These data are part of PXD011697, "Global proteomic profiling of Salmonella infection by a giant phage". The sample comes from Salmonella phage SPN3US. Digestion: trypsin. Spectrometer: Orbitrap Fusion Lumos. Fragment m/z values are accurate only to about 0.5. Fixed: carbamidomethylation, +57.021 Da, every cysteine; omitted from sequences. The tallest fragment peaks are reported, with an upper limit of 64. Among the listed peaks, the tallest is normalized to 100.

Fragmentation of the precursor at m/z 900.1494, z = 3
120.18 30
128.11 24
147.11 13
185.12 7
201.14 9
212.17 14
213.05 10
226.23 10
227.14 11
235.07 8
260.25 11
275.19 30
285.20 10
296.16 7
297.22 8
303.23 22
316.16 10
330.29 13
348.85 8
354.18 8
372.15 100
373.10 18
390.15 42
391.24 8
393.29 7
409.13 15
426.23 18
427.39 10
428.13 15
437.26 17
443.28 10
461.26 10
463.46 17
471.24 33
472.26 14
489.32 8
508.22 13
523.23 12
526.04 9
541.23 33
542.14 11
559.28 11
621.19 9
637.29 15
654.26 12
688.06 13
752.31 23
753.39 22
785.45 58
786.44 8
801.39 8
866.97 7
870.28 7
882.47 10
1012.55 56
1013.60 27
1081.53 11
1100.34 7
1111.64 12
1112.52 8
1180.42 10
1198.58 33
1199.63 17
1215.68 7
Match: (ac)-LFSVPNPGAAEDFLSVINPESLVIK
Certainty: strong, 90%
Modifications: acetylation on the N-terminus; Share of listed intensity explained: 53%; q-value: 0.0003; Precursor neutral mass: 2697.426 Da
Assigned peaks: 128.11: a1 | 147.11: y1 | 260.25: y2 | 275.19: a2 | 285.20: b2-18 | 303.23: b2 | 372.15: b3-18 | 373.10: b3-18+i | 390.15: b3 | 391.24: b3+i | 393.29: y7^2 | 461.26: a4 | 471.24: b4-18 | 472.26: y4 | 489.32: b4 | 559.28: y5 | 785.45: y7 | 786.44: y7+i | 882.47: y8-17 | 1012.55: y9 | 1013.60: y9+i | 1111.64: y10 | 1112.52: y10+i | 1198.58: y11 or y23^2